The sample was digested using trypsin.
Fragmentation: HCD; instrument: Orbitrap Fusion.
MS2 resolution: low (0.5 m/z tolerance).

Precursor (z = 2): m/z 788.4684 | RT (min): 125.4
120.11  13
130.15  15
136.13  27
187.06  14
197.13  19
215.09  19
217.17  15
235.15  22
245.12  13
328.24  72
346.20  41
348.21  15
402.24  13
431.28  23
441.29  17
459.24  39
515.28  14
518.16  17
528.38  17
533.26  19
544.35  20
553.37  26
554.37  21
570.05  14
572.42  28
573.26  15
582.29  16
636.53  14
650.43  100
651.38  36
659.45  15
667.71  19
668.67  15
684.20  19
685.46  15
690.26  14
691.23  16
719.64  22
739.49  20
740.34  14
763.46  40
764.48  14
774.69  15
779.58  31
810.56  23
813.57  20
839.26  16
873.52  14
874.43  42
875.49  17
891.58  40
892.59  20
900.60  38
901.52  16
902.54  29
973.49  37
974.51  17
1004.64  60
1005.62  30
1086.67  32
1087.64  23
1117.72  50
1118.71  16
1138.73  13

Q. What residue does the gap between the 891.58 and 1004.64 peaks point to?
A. Gap of 113.06 observed, consistent with residue mass 113.08 for leucine or isoleucine (L/I).

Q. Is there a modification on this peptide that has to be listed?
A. No reportable modification.

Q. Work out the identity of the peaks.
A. 650.43: y6+, 328.24: b3-H2O+, 1004.64: y9+, 1117.72: y10+, 346.20: b3+, 763.46: y7+, 891.58: y8+, 459.24: b4+, 651.38: y6+ isotope, 779.58: p-H2O++, 572.42: b5+, 553.37: y5+, 431.28: a4+, 892.59: y8+ isotope, 544.35: a5+, 813.57: b7+, 197.13: b2-H2O+, 215.09: b2+, 441.29: b4-H2O+, 1118.71: y10+ isotope, 685.46: b6+, 764.48: y7+ isotope

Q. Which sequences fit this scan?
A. LTMLLLQLPHIGQV (confident)

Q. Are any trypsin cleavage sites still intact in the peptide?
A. No.

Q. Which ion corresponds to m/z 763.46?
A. Ion: y7+. m/z: 763.46. Corresponds to the last 7 residues (LPHIGQV), charge 1+.

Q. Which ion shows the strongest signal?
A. The ion y6+ gives the peak at m/z 650.43; it corresponds to the last 6 residues (PHIGQV), charge 1+.

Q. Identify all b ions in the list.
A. b2, b3, b4, b5, b6 and b7.